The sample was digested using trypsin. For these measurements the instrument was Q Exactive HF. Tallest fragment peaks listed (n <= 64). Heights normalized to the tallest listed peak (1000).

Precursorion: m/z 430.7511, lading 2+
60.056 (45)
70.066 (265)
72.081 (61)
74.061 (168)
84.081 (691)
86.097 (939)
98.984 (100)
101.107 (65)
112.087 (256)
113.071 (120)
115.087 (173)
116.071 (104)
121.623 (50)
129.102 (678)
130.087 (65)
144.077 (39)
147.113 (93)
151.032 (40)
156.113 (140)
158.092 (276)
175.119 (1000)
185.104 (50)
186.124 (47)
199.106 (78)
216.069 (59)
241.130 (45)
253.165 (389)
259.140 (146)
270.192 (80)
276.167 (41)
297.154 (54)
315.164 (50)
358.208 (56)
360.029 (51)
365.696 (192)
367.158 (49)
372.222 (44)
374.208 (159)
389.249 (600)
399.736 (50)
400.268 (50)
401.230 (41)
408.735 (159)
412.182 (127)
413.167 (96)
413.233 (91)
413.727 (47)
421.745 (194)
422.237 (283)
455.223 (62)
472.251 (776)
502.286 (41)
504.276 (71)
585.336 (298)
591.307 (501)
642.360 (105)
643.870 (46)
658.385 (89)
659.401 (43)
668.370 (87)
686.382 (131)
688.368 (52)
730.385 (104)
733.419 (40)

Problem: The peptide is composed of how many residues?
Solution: The peptide is 7 residues long.

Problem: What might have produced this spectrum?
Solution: LRSDLTR, probability 99%

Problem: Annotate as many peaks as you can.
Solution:
m/z 175.119: y(1)
m/z 276.167: y(2)
m/z 389.249: y(3)
m/z 504.276: y(4)
m/z 591.307: y(5)
m/z 374.208: y(6)++
m/z 270.192: b(2)
m/z 472.251: b(4)
m/z 585.336: b(5)
m/z 686.382: b(6)
m/z 158.092: y(1)-NH3
m/z 259.140: y(2)-NH3
m/z 372.222: y(3)-NH3
m/z 730.385: y(6)-NH3
m/z 365.696: y(6)-NH3++
m/z 253.165: b(2)-NH3
m/z 455.223: b(4)-NH3
m/z 668.370: b(6)-H2O
m/z 658.385: a(6)
m/z 421.745: precursor-H2O++
m/z 422.237: precursor-NH3++
m/z 74.061: Imm-T
m/z 86.097: Imm-L/I
m/z 112.087: Imm-R-NH3